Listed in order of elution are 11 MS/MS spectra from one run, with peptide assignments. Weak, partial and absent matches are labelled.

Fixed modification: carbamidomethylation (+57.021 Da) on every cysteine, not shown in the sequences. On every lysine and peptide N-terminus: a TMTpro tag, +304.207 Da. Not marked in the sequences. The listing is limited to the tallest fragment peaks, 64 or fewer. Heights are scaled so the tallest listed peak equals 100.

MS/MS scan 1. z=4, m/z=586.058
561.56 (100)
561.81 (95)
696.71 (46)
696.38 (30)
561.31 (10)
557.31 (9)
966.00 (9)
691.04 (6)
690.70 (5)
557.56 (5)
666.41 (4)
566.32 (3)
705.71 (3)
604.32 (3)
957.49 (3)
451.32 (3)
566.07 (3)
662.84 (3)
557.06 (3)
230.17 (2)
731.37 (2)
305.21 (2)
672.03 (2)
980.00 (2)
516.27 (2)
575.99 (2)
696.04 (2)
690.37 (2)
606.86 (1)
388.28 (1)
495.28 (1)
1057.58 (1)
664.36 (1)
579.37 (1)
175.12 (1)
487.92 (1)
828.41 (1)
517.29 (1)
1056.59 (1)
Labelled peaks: y1 at 451.32; y2 at 579.37; y3 at 666.41; y7 at 1056.59; y8^2 at 606.86; y9^2 at 664.36; y10^3 at 495.28; y12^3 at 575.99; b7-H3PO4^2 at 516.27; precursor-H3PO4^4 at 561.56; whole tag at 305.21; precursor-H3PO4^4 M+1 at 561.81
Top candidate: S(ph)GSLERDRPGHVSQK, likely, 65% / SGS(ph)LERDRPGHVSQK, unlikely, 35%
The fragments leave the site open.
Protein match: RNA-binding protein 12B (RBM12B, Q8IXT5)
Location: 375-389
Neutral mass: 2340.203 Da

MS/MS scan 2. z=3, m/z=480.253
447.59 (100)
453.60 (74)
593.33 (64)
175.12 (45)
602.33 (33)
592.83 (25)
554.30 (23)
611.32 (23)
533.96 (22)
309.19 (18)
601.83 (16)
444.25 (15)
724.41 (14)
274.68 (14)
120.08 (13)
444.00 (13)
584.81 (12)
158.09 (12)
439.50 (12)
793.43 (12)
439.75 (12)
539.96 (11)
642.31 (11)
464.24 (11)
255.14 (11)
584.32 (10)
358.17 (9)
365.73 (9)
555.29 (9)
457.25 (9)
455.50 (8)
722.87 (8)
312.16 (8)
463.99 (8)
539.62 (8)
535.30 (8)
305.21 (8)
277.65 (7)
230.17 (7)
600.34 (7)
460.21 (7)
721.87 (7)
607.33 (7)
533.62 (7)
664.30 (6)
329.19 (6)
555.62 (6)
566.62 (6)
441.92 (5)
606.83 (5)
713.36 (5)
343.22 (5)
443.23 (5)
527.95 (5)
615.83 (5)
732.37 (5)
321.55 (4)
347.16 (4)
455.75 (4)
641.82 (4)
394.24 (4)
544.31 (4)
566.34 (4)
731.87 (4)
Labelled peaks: y1 at 175.12; y3 at 329.19; y5 at 457.25; y6 at 554.30; y6^2 at 277.65; y7 at 611.32; y8 at 724.41; b2^2 at 274.68; b3^2 at 358.17; b5^2 at 443.23; y1-NH3 at 158.09; y2-NH3 at 255.14; y3-NH3 at 312.16; y9-H3PO4 at 793.43; b3-H3PO4^2 at 309.19; b4-H3PO4^2 at 365.73; b5-H3PO4^2 at 394.24; b9-H3PO4^2 at 535.30; precursor-H3PO4^3 at 447.59; whole tag at 305.21
Top candidate: SRS(ph)LGPGAGPR, probable, 95%
Protein match: Endonuclease III-like protein 1 (NTHL1, P78549)
Location: 12-22
Neutral mass: 1437.737 Da
Order not fixed by the main ion series: S1-R2, G7-A8, G9-P10

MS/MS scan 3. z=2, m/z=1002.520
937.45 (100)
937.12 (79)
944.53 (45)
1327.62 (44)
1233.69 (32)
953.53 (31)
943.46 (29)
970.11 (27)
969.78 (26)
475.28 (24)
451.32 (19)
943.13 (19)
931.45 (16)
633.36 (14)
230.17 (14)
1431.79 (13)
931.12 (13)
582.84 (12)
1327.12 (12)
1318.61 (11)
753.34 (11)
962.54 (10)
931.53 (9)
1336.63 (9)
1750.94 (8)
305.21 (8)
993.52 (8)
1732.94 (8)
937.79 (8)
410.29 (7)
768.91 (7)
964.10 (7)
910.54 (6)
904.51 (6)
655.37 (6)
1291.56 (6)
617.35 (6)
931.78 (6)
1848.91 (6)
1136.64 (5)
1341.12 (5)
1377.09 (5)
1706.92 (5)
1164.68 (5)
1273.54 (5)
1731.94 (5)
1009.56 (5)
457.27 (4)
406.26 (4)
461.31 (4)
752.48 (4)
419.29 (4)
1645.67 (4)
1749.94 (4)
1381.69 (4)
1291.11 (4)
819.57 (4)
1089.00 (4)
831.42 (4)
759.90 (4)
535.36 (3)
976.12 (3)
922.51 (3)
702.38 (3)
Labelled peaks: y1 at 451.32; y4 at 752.48; y6 at 910.54; y8 at 1136.64; y9 at 1233.69; y9^2 at 617.35; y11 at 1431.79; b1 at 406.26; b2-H3PO4 at 475.28; b4-H2O at 753.34; precursor-H3PO4^2 at 953.53; precursor-H2O^2 at 993.52; whole tag at 305.21
Top candidate: TS(ph)PTPPESATTVK, confident, 99%
Protein match: Cytospin-B (SPECC1, Q5M775)
Location: 809-821
Neutral mass: 2003.025 Da
Order not fixed by the main ion series: P3-T4, P6-E7, S8-A9, T10-V12

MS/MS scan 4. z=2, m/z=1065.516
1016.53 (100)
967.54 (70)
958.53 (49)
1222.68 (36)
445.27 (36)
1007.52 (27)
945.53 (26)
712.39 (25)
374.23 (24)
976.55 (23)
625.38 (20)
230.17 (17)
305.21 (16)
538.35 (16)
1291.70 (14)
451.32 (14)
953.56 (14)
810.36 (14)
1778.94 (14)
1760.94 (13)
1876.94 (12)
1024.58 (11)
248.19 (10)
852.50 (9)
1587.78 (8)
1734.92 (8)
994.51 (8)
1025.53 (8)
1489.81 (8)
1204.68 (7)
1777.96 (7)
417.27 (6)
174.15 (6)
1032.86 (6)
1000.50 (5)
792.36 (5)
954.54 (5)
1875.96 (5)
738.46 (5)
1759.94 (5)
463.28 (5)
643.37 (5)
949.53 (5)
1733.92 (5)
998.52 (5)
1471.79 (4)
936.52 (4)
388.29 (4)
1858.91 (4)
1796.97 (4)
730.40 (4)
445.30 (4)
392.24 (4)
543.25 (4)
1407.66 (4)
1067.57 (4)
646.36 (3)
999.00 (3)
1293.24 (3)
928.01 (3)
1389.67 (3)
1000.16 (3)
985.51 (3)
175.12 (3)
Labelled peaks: y1 at 451.32; y2 at 538.35; y3 at 625.38; y4 at 738.46; y5 at 852.50; y6 at 953.56; y7 at 1024.58; y9 at 1222.68; y12 at 1587.78; b2 at 543.25; y6-NH3 at 936.52; y9-H2O at 1204.68; y10-H3PO4 at 1291.70; y10-H3PO4^2 at 646.36; y12-H3PO4 at 1489.81; b2-H3PO4 at 445.27; b4-H3PO4 at 643.37; b5-H3PO4 at 810.36; b11-H3PO4 at 1407.66; precursor-H3PO4^2 at 1016.53; whole tag at 305.21
Top candidate: S(ph)APTS(ph)PTATNISSK, confident, 98%
Protein match: Inactive tyrosine-protein kinase PEAK1 (PEAK1, Q9H792)
Location: 568-581
Neutral mass: 2129.017 Da
Order not fixed by the main ion series: S1-A2, P3-S5, P6-T7

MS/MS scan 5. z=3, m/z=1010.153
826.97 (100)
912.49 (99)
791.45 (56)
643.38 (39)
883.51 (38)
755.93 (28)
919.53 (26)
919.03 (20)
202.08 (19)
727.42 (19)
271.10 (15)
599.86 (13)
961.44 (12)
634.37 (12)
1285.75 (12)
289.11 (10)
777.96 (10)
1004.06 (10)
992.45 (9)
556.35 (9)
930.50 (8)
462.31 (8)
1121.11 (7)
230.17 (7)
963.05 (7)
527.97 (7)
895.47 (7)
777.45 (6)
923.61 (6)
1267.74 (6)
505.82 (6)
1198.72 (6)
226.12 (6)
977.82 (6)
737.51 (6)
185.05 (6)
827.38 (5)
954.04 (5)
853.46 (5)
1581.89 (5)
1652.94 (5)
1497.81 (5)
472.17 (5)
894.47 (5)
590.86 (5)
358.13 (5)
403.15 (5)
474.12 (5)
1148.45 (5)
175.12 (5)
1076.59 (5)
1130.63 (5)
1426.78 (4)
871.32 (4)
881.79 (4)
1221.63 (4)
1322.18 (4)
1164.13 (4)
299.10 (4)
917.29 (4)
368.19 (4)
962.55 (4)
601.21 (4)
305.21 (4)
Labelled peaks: y4 at 474.12; y9 at 917.29; b1 at 737.51; b3 at 923.61; b3^2 at 462.31; b4^2 at 505.82; b5^2 at 556.35; b6 at 1198.72; b6^2 at 599.86; b7 at 1285.75; b7^2 at 643.38; b9^2 at 727.42; b10^2 at 755.93; b11 at 1581.89; b11^2 at 791.45; b12 at 1652.94; b12^2 at 826.97; b13^2 at 883.51; b14^2 at 919.03; b15^2 at 962.55; b20^2 at 1164.13; y2-H3PO4 at 202.08; y3-H3PO4 at 289.11; b6-H2O^2 at 590.86; b7-H2O at 1267.74; b7-H2O^2 at 634.37; b15-NH3^2 at 954.04; b16-H2O^2 at 1004.06; int(PAG) at 226.12; int(PAGAA) at 368.19; int(SNNS) at 403.15; whole tag at 305.21; b14^2 M+1 at 919.53; b15^2 M+1 at 963.05
Top candidate: KSVSTSSPAGAAIASTSGASNNSSS(ph)N, probable, 85% / KSVSTSSPAGAAIASTSGASNNSS(ph)SN, unlikely, 10%
The fragments leave the site open.
Neutral mass: 3027.437 Da
Order not fixed by the main ion series: S2-V3, P8-A9, T16-S17, G18-S20, S23-N26

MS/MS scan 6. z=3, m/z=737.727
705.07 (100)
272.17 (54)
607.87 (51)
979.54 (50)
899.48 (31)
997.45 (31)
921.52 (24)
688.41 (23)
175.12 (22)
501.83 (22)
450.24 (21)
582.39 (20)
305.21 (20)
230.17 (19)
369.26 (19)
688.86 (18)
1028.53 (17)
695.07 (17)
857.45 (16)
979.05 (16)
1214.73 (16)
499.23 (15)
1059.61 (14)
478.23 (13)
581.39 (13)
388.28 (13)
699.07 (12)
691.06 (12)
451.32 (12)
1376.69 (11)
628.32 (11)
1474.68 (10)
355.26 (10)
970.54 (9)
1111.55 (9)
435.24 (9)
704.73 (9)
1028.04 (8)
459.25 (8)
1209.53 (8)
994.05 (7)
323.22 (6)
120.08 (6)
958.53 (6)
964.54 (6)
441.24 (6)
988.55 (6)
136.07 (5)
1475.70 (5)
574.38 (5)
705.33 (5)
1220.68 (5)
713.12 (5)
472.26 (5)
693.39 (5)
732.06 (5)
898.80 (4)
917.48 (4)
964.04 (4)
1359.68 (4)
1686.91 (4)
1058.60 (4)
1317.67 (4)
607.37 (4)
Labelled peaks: y1 at 175.12; y2 at 272.17; y8 at 997.45; y8^2 at 499.23; y10 at 1209.53; y13 at 1474.68; b1^2 at 369.26; b4^2 at 501.83; b6 at 1214.73; b6^2 at 607.87; y8-H3PO4 at 899.48; y8-H3PO4^2 at 450.24; y10-H3PO4 at 1111.55; y13-H3PO4 at 1376.69; y13-H3PO4^2 at 688.86; b12-H3PO4^2 at 921.52; precursor-H3PO4^3 at 705.07; precursor-NH3^3 at 732.06; int(PFAR) at 472.26; int(PPAPD) at 478.23; imm F at 120.08; whole tag at 305.21
Top candidate: KPPAPDPFARSS(ph)PR, probable, 85%
Neutral mass: 2210.159 Da
Order not fixed by the main ion series: P2-A4, P5-D6, P7-S12

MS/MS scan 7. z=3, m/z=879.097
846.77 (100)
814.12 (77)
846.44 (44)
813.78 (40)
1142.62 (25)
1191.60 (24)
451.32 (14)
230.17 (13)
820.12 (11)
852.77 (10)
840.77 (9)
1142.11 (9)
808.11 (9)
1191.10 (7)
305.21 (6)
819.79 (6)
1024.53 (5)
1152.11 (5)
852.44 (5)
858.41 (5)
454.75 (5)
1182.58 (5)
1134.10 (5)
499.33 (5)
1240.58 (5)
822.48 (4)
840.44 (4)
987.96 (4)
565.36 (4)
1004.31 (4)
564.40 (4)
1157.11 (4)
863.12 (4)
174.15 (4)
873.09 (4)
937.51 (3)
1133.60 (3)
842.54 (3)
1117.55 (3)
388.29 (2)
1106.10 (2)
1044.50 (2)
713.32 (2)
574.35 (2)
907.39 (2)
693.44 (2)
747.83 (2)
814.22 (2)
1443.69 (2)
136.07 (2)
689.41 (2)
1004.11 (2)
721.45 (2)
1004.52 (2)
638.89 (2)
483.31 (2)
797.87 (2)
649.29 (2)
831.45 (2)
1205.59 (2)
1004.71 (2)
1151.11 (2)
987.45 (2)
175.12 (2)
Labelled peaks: y1 at 451.32; y2 at 564.40; y3 at 693.44; y4 at 822.48; y5 at 937.51; y6 at 1024.53; b8^2 at 649.29; b10^2 at 713.32; b14^2 at 907.39; b5-H3PO4^2 at 454.75; b11-H2O^2 at 747.83; b14-H3PO4^2 at 858.41; b16-H3PO4^2 at 987.45; precursor-H3PO4^3 at 846.44; precursor-H2O^3 at 873.09; imm Y at 136.07; whole tag at 305.21; precursor-H3PO4^3 M+1 at 846.77; b16-H3PO4^2 M+1 at 987.96
Top candidate: SQRYS(ph)GAYGASVSDEELK, likely, 70% / S(ph)QRYSGAYGASVSDEELK, unlikely, 25%
The fragments leave the site open.
Protein match: MICOS complex subunit MIC19 (CHCHD3, Q9NX63)
Location: 46-63
Neutral mass: 2634.269 Da

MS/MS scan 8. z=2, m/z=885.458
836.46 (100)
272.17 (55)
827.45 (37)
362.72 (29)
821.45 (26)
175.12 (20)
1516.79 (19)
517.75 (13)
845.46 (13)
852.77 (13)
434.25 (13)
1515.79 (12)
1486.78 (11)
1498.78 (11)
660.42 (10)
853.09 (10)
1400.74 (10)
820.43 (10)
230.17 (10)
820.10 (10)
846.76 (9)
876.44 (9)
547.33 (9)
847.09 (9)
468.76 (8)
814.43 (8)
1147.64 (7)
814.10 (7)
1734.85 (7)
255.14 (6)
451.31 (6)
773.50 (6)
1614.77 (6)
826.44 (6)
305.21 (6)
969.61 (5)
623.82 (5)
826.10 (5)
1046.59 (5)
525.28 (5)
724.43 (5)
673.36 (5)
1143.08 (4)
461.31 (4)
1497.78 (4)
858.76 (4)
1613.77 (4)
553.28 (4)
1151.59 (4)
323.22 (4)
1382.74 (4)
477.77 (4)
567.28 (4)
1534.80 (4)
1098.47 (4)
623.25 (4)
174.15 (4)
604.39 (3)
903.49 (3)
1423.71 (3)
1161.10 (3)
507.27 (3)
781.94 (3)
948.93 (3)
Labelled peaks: y1 at 175.12; y2 at 272.17; y5 at 623.25; b1 at 434.25; b2 at 547.33; b3 at 660.42; b4 at 773.50; b7 at 1046.59; b8 at 1147.64; y2-NH3 at 255.14; y5-H3PO4 at 525.28; b11-H3PO4 at 1400.74; precursor-H3PO4^2 at 836.46; precursor-H2O^2 at 876.44; whole tag at 305.21
Top candidate: ELILGSETPSS(ph)PR, probable, 85%
Protein match: Adrenocortical dysplasia protein homolog (ACD, Q96AP0)
Location: 15-27
Neutral mass: 1768.901 Da
Order not fixed by the main ion series: G5-E7, P9-S11

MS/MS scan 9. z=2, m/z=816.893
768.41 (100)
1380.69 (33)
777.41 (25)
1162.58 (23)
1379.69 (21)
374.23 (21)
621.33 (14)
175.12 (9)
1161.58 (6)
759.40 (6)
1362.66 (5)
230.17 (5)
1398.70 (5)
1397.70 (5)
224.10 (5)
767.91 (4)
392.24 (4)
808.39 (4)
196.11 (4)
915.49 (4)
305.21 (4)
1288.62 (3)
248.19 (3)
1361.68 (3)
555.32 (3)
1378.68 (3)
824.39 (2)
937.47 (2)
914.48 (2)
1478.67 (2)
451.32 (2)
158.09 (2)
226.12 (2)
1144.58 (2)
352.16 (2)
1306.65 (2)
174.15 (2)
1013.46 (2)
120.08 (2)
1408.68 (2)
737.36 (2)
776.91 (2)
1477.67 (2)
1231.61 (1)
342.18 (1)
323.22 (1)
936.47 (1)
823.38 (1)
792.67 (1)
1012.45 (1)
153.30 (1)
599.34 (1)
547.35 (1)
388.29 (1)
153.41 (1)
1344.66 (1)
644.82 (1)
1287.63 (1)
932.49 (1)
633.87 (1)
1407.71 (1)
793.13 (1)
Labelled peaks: y1 at 175.12; y5 at 621.33; y7 at 823.38; y8 at 936.47; y10 at 1161.58; b6 at 1012.45; y1-NH3 at 158.09; b3-H3PO4 at 599.34; b6-H3PO4 at 914.48; precursor-H3PO4^2 at 767.91; imm F at 120.08; whole tag at 305.21
Top candidate: S(ph)PQLSDFGLER, probable, 90%
Neutral mass: 1631.771 Da
Order not fixed by the main ion series: P2-Q3, S5-D6, F7-E10

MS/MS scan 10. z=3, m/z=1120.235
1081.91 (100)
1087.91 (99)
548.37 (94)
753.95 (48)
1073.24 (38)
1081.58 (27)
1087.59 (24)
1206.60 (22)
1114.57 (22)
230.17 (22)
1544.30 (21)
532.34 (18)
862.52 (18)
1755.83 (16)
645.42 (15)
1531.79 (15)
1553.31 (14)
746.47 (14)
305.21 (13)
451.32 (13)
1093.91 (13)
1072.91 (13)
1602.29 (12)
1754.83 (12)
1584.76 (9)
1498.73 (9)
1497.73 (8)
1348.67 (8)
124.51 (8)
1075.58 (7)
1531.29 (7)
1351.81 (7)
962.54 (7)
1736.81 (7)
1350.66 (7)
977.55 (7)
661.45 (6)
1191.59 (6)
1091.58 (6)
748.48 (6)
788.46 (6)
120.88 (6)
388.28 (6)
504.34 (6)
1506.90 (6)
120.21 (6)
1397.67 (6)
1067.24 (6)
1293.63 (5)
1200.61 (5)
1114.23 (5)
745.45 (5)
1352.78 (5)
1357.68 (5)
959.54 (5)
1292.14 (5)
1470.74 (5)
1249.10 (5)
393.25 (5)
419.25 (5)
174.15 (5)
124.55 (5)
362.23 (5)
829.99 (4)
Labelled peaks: y1 at 451.32; y2 at 548.37; y3 at 661.45; y4 at 748.48; y5 at 862.52; y6 at 977.55; y8 at 1506.90; y8^2 at 753.95; y21^2 at 1470.74; b1 at 362.23; b2 at 419.25; b3 at 532.34; b4 at 645.42; b5 at 746.47; b7 at 962.54; b8 at 1091.58; b9 at 1206.60; b10 at 1293.63; b11 at 1350.66; b12 at 1497.73; b13 at 1584.76; b17^2 at 1191.59; b18^2 at 1249.10; y6-H2O at 959.54; y8-NH3^2 at 745.45; y9-H3PO4^2 at 788.46; b15-H3PO4 at 1754.83; b21-NH3^2 at 1397.67; a3 at 504.34; precursor-H3PO4^3 at 1087.59; precursor-H2O^3 at 1114.23; precursor-NH3^3 at 1114.57; whole tag at 305.21; b12 M+1 at 1498.73; b15-H3PO4 M+1 at 1755.83
Top candidate: GGLLTSEEDSGFSTS(ph)PKDNSLPK, confident, 98%
Neutral mass: 3357.683 Da
Order not fixed by the main ion series: S6-E7, T14-S15, P16-K17

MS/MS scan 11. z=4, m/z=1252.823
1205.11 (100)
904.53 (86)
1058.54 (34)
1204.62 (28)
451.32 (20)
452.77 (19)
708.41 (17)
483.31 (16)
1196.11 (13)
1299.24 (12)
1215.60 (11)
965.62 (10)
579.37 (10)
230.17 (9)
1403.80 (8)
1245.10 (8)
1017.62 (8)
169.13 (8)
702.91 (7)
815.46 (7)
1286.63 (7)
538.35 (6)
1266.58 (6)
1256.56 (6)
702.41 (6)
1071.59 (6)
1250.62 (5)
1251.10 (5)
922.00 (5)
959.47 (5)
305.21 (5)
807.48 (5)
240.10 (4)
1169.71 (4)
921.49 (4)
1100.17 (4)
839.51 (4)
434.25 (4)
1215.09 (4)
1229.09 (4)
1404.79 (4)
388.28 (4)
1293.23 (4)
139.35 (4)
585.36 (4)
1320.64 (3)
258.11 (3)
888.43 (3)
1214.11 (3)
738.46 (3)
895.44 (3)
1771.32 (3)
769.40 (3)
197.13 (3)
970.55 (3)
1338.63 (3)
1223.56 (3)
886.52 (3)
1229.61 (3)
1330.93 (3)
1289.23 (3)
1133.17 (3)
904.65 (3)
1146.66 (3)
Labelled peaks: y1 at 451.32; y2 at 579.37; y3 at 708.41; y4 at 807.48; y5 at 904.53; y5^2 at 452.77; y6 at 1017.62; y7 at 1146.66; y5-H2O at 886.52; b19-NH3^2 at 1320.64; whole tag at 305.21
Top candidate: LKNGFPHPEPDCNPSEAASEES(ph)NS(ph)EIEQEIPVEQK, unlikely, 10% / LKNGFPHPEPDCNPSEAAS(ph)EES(ph)NSEIEQEIPVEQK, unlikely, 10% / LKNGFPHPEPDCNPSEAAS(ph)EESNS(ph)EIEQEIPVEQK, unlikely, 10% / LKNGFPHPEPDCNPS(ph)EAAS(ph)EESNSEIEQEIPVEQK, unlikely, 10%
The fragments leave the site open.
Neutral mass: 5007.263 Da

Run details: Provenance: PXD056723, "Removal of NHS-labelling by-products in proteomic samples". Species in the dataset: Homo sapiens and Bos taurus. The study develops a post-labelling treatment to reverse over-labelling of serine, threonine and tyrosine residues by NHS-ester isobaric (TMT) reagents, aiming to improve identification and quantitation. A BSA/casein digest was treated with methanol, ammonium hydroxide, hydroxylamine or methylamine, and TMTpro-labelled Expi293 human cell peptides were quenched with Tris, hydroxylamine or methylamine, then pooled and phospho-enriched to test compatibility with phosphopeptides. The sample: strain: Expi293; material: cell line tryptic peptides; treatment: pooled quench conditions; extract: phosphopeptide enriched (Zr IMAC); pooled channels: Tris, hydroxylamine, methylamine quench. The peptides come from proteins digested with trypsin. The fragmentation method was HCD, and the measurements were made on Orbitrap Ascend.